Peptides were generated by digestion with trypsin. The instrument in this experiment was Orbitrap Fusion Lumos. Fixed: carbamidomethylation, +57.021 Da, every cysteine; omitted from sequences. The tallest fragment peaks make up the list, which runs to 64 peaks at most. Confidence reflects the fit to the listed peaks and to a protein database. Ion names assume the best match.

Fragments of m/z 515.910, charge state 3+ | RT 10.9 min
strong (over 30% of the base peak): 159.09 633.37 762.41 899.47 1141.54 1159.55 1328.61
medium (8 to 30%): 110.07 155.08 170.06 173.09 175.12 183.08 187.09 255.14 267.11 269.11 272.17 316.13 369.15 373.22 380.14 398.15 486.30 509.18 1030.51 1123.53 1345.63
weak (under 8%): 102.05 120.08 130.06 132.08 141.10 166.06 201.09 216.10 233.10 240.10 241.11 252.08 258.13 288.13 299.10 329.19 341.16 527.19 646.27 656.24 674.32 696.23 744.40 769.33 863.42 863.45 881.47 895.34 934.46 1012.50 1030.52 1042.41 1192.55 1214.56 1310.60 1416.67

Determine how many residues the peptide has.
Its length is 12 residues.

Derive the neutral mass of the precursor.
A neutral mass of 1544.708 Da follows from (m/z − 1.00728) × 3.

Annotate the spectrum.
175.12 y1; 272.17 y2; 373.22 y3; 486.30 y4; 633.37 y5; 762.41 y6; 899.47 y7; 1030.51 y8; 1159.55 y9; 1345.63 y10; 1416.67 y11; 201.09 b2; 255.14 y2-NH3; 744.40 y6-H2O; 881.47 y7-H2O; 1012.50 y8-H2O; 1141.54 y9-H2O; 1328.61 y10-NH3; 183.08 b2-H2O; 369.15 b3-H2O; 895.34 b7-H2O; 1042.41 b8-H2O; 102.05 a1; 173.09 a2; 241.11 int(MH-CO); 267.11 int(HE); 269.11 int(MH); 288.13 int(WE-CO); 316.13 int(WE); 380.14 int(EMH-H2O); 398.15 int(EMH); 527.19 int(EMHE); 110.07 immonium H; 120.08 immonium F; 159.09 immonium W

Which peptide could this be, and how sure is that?
EAWEMHEFLTPR
Confidence in the match: confident, 99%